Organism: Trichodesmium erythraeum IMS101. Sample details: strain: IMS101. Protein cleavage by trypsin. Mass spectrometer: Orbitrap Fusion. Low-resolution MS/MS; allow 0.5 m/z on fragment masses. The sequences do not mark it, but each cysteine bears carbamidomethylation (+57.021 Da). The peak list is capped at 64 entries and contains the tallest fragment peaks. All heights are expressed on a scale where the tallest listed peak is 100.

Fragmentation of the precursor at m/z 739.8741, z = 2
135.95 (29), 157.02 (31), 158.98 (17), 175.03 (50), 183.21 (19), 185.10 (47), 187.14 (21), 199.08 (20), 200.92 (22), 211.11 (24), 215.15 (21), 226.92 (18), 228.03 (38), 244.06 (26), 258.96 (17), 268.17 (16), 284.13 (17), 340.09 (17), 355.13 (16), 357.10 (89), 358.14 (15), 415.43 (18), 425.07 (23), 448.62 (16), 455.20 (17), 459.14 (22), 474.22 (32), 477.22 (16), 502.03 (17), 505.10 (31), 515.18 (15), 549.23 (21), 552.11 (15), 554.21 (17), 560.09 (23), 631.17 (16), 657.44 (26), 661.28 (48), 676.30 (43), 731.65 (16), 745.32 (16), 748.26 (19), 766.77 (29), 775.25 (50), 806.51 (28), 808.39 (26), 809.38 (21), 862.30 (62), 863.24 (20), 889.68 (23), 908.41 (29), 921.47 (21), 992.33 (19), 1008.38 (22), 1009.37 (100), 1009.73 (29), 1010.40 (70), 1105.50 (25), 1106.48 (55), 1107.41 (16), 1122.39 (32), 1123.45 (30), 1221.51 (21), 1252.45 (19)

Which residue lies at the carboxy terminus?
That is arginine (R).

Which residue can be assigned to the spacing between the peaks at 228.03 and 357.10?
Peak-to-peak difference 129.07; matches glutamate (E), residue mass 129.04.

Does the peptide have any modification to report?
Negative.

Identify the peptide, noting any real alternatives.
INEIFSSQWQAR
Posterior probability: 99%

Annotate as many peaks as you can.
157.02: y(1)-H2O
158.98: imm(W)
175.03: y(1)
211.11: b(2)-NH3
228.03: b(2)
340.09: b(3)-NH3
357.10: b(3)
358.14: b(3) M+1
505.10: y(8)²⁺
560.09: y(4)
775.25: y(6)
862.30: y(7)
863.24: y(7) M+1
992.33: y(8)-NH3
1009.37: y(8)
1105.50: b(9)
1122.39: y(9)

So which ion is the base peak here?
The peak at m/z 1009.37 is the ion y(8), which here means the last 8 residues (FSSQWQAR), charge 1+.

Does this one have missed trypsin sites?
Zero.

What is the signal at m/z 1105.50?
Identity of m/z 1105.50: b(9) - the first 9 residues (INEIFSSQW), charge 1+.